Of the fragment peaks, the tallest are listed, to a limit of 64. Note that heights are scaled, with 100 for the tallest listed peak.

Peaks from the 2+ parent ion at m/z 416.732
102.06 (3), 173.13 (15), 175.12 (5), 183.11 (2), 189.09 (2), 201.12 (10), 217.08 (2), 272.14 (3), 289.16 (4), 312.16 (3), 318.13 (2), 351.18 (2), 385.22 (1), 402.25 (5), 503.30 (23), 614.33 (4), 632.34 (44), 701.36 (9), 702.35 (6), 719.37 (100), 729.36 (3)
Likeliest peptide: ISETLNR
Match confidence: very high, 99%
Other candidates: none found
Mods: none | Formula: C34H61N11O13 | Theoretical neutral mass: 831.4450 Da | Bonds covered: 6 of 6 | Protein: Putative adenylylsulfate reductase-associated electron transfer protein QmoB (SAMN02745219_03060, A0A1M6L585) | Stretches of unproven order: none
Explained peaks:
102.06	imm. E
173.13	a2
175.12	y1
183.11	b2-H2O
189.09	internal SE-CO
201.12	b2
217.08	internal SE
272.14	y2-NH3
289.16	y2
312.16	b3-H2O
318.13	internal SET
351.18	y6-H2O++
385.22	y3-NH3
402.25	y3
503.30	y4
614.33	y5-H2O
632.34	y5
701.36	y6-H2O
719.37	y6

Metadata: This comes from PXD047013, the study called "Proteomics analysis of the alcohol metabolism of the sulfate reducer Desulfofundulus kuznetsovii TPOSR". The sample comes from Desulfofundulus sp. TPOSR. Recorded for this sample: strain: TPOSR (DSM 110707); genome: GCF_011393055.1; material: cells; treatment: methanol (20 mM) as electron donor; time: mid-exponential phase. enzyme=trypsin. MS instrument: Orbitrap Exploris 480 | fragmentation: HCD.